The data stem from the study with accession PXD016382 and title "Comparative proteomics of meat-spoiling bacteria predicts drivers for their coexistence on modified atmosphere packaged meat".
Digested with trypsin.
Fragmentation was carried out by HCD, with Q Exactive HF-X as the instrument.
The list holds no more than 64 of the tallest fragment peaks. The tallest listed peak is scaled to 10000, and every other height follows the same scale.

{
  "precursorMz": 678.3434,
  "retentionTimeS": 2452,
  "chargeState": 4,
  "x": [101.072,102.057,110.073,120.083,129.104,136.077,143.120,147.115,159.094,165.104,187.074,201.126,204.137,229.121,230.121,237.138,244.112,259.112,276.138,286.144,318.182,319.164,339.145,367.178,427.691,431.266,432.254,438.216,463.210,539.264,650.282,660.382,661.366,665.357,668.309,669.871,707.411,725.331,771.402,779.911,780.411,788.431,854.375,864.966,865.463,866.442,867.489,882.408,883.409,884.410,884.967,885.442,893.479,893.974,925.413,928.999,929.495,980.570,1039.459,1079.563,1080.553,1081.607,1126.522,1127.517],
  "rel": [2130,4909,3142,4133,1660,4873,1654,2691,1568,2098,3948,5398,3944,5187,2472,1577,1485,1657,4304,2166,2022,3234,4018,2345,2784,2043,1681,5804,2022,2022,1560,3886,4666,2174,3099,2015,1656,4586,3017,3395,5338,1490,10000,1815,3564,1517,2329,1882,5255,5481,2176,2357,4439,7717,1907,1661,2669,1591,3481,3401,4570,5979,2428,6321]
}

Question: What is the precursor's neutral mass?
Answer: 2709.344 Da; that is (m/z − 1.00728) times 4.

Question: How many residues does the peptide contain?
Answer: 26 residues in total.

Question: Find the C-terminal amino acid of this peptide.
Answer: Lysine, K.

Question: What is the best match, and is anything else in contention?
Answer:
- NSHVTEGEAGGITQHIGAYQTQLNGK: confident

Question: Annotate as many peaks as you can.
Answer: 101.072 -> immonium Q, 102.057 -> immonium E, 110.073 -> immonium H, 129.104 -> y1-H2O, 136.077 -> immonium Y, 147.115 -> y1, 187.074 -> int. EG, 201.126 -> int. VT, 204.137 -> y2, 237.138 -> int. HV, 318.182 -> y3, 339.145 -> b3, 367.178 -> int. TQH, 427.691 -> b8²⁺, 431.266 -> y4, 438.216 -> b4, 463.210 -> b9²⁺, 539.264 -> b5, 660.382 -> y6, 665.357 -> y12²⁺, 668.309 -> b6, 725.331 -> b7, 771.402 -> y7-NH3, 779.911 -> y14²⁺, 780.411 -> y14²⁺ 13C, 788.431 -> y7, 854.375 -> b8, 864.966 -> y16²⁺, 865.463 -> y16²⁺ 13C, 884.967 -> y17-NH3²⁺, 893.479 -> y17²⁺, 893.974 -> y17²⁺ 13C, 925.413 -> b9, 928.999 -> y18²⁺, 929.495 -> y18²⁺ 13C, 1039.459 -> b11, 1079.563 -> y10

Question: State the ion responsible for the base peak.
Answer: m/z 854.375 is labelled b8, which refers to the first 8 residues (NSHVTEGE), charge 1+.

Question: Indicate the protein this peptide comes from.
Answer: Translation initiation factor IF-2 (infB, A0AB35FX10, Leuconostoc gelidum), residues 361 to 386; it is shared, with other genes numbering 1.